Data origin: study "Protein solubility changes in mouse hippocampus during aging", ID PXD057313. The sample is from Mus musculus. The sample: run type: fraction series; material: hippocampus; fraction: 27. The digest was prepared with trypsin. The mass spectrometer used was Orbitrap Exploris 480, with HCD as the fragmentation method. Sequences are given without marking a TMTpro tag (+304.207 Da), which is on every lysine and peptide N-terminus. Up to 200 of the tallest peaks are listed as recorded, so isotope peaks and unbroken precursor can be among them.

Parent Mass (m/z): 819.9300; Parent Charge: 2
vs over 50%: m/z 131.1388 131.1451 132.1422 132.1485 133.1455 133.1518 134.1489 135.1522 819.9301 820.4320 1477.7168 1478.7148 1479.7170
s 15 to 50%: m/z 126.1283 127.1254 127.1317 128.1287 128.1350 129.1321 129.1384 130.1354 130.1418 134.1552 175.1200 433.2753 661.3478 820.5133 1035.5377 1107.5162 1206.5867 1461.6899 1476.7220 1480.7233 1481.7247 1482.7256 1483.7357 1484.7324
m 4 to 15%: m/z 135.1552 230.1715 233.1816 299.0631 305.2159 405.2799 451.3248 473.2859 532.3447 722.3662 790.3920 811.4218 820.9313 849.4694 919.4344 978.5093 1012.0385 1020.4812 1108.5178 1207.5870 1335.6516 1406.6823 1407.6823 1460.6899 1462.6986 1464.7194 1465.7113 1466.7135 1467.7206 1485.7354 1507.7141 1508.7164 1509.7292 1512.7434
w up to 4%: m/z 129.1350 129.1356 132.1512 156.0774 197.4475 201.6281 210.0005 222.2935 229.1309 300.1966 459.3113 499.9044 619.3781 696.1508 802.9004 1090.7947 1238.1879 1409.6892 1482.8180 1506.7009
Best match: QVSTEEGMNLAR [0.99]
PTMs: only the fixed ones | Elemental formula: C61[13C]7H116N18[15N]2O24S | Explained intensity: 65% | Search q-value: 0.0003 | From protein: GTP-binding protein Rit2 (Rit2, P70425) | Species: Mus musculus | Stretches of unproven order: N9-A11
Interpreted peaks: 126.1283 reporter ion, 127.1254 reporter ion, 127.1317 reporter ion, 128.1287 reporter ion, 128.1350 reporter ion, 129.1321 reporter ion, 129.1350 reporter ion, 129.1356 reporter ion, 129.1384 reporter ion, 130.1354 reporter ion, 130.1418 reporter ion, 131.1388 reporter ion, 131.1451 reporter ion, 132.1422 reporter ion, 132.1485 reporter ion, 132.1512 reporter ion, 133.1455 reporter ion, 133.1518 reporter ion, 134.1489 reporter ion, 134.1552 reporter ion, 135.1522 reporter ion, 135.1552 reporter ion, 175.1200 y1, 229.1309 y2-NH3, 305.2159 whole tag, 405.2799 a1, 433.2753 b1, 473.2859 y4, 532.3447 b2, 619.3781 b3, 661.3478 y6, 790.3920 y7, 811.4218 parent-NH3(2+), 819.9301 parent(2+), 820.4320 parent(2+) 13C, 820.9313 parent(2+) 13C2, 849.4694 b5, 919.4344 y8, 978.5093 b6, 1020.4812 y9, 1035.5377 b7, 1107.5162 y10, 1108.5178 y10 13C, 1206.5867 y11, 1207.5870 y11 13C